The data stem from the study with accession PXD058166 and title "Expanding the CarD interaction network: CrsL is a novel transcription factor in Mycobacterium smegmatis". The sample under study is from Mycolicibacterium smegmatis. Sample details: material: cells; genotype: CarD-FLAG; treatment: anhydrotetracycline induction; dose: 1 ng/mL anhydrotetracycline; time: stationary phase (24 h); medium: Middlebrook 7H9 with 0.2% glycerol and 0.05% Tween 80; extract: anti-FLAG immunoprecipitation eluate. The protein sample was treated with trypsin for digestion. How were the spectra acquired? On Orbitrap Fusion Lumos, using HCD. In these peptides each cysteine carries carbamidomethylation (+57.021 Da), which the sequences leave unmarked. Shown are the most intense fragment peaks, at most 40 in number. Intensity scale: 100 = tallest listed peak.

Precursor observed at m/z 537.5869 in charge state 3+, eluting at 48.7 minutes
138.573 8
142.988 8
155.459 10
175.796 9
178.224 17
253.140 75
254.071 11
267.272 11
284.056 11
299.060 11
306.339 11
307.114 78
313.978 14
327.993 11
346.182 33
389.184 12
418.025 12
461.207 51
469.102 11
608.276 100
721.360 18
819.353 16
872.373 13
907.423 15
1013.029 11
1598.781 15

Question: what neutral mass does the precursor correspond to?
That works out to 1609.739 Da: (m/z − 1.00728) × 3.

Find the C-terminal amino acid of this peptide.
R = arginine.

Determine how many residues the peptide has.
It contains 14 residues.

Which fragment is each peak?
346.182 -> y3 | 389.184 -> b3 | 461.207 -> y4 | 608.276 -> y5 | 721.360 -> y6 | 819.353 -> b7 | 872.373 -> b8-H2O | 907.423 -> y8

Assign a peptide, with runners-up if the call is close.
M[Oxidation]LQESVDALFDNGR, probability 0.99

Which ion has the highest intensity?
m/z 608.276: y5, the last 5 residues (FDNGR), charge 1+.

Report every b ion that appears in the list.
b3 and b7.